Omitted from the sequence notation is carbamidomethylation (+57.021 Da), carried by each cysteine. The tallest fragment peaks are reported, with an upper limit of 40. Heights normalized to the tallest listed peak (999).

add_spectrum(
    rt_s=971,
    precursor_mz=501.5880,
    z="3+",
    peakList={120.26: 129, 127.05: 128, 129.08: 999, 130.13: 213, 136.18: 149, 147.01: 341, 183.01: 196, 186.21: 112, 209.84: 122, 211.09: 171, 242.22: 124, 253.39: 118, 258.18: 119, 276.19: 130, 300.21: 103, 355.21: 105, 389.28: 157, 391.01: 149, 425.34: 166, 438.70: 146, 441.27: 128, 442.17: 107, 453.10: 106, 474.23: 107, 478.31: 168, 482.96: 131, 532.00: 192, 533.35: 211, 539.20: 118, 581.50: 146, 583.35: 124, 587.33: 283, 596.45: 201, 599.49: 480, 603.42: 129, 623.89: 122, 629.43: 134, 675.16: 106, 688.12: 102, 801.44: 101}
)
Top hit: QMPKNGLSEEIEK (90%)
Modified residues: none | Error: -1.6 ppm | Backbone bonds with an ion: 5 of 12 | From protein: Endoplasmic reticulum membrane adapter protein XK (XK, P51811) | Taxon: Homo sapiens | Precursor neutral mass: 1501.742 Da
Peaks accounted for: 129.08 y1-H2O | 147.01 y1 | 242.22 b2-H2O | 258.18 y2-H2O | 276.19 y2 | 300.21 b5^2+ | 389.28 y3 | 453.10 y8^2+ or y12-H2O^3+ | 599.49 b5 | 629.43 y5-H2O | 688.12 y12^2+

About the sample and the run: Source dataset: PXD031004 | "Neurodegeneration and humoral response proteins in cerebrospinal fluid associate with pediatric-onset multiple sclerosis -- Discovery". The sample under study is from Homo sapiens. Recorded for this sample: material: cerebrospinal fluid; time: first demyelinating attack. Digested with trypsin. The peptides were measured on Orbitrap Fusion. Fragment m/z values are accurate only to about 0.5.